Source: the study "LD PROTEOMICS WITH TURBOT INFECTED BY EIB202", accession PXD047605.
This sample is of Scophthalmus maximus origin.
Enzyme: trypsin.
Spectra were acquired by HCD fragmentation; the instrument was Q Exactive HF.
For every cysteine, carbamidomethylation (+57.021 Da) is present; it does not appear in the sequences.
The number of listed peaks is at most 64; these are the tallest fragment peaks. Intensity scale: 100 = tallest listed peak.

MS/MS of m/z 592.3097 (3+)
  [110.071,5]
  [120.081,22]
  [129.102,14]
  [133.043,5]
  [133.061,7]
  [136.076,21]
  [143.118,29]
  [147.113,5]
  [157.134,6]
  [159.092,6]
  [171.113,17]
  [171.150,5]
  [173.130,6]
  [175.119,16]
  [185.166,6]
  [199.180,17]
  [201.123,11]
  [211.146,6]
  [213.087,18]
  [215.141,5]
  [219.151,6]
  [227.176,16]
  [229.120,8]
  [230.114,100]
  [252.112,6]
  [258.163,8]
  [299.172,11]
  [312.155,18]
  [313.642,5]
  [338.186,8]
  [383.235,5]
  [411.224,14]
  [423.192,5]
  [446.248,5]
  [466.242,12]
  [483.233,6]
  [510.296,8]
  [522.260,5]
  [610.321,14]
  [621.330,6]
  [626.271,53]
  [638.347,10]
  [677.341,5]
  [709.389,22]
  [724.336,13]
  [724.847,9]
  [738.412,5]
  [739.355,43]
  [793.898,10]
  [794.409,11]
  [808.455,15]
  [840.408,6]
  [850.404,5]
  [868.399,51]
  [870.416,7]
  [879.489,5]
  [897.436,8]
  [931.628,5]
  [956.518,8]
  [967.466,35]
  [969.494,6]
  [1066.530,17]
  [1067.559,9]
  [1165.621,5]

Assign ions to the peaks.
175.12 y1, 338.19 y2, 466.24 y3, 626.27 y4, 313.64 y4++, 739.36 y5, 868.40 y6, 967.47 y7, 1066.53 y8, 171.11 b2, 299.17 b3, 610.32 b6, 709.39 b7, 808.46 b8, 793.90 y13-H2O++, 143.12 a2, 201.12 VE-CO internal, 213.09 PD internal, 229.12 VE internal, 312.16 PDV internal, 411.22 PDVV internal, 510.30 PDVVV internal, 133.04 imm. C(cam), 136.08 imm. Y

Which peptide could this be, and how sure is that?
AVQPDVVVVELCQYR
Chance of being right: 0.99

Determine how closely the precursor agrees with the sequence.
-0.6 ppm, based on a calculated m/z of 592.3101.

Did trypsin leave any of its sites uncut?
No missed sites.